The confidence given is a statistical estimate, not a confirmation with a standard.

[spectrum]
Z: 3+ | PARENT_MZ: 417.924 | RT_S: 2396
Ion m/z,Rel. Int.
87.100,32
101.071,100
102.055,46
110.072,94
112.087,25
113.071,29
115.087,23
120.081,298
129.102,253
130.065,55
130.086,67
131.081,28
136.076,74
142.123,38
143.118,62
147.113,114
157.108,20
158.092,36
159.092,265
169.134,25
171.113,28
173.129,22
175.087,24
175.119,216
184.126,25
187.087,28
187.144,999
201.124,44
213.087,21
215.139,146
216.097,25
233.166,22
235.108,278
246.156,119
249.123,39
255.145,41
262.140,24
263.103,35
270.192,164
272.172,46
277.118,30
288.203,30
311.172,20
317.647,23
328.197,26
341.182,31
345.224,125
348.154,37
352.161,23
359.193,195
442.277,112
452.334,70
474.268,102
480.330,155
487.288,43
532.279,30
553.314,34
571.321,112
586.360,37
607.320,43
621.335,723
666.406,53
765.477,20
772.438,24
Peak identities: 147.11 [y1] | 262.14 [y2] | 359.19 [y3] | 487.29 [y4] | 586.36 [y5] | 772.44 [y6] | 328.20 [y8 3+] | 270.19 [b2] | 184.13 [b3 2+] | 480.33 [b4] | 666.41 [b5] | 765.48 [b6] | 129.10 [y1-H2O] | 130.09 [y1-NH3] | 341.18 [y3-H2O] | 175.12 [b3-H2O 2+] | 452.33 [a4] | 112.09 [imm R-NH3] | 159.09 [imm W]
Best hit: RLPLWVKPDK (confident)
Chemical formula: C60H98N16O13 | Bonds covered: 8 of 9 | Protein match: Dipeptidase (MXAN_6589, Q1CY13) | Residues: 286-295

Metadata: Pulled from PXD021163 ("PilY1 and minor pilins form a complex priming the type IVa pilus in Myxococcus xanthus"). Sample organism: Myxococcus xanthus DK 1622. Sample conditions: strain: DK1622 derivative. For digestion, trypsin was used. The instrument was Q Exactive.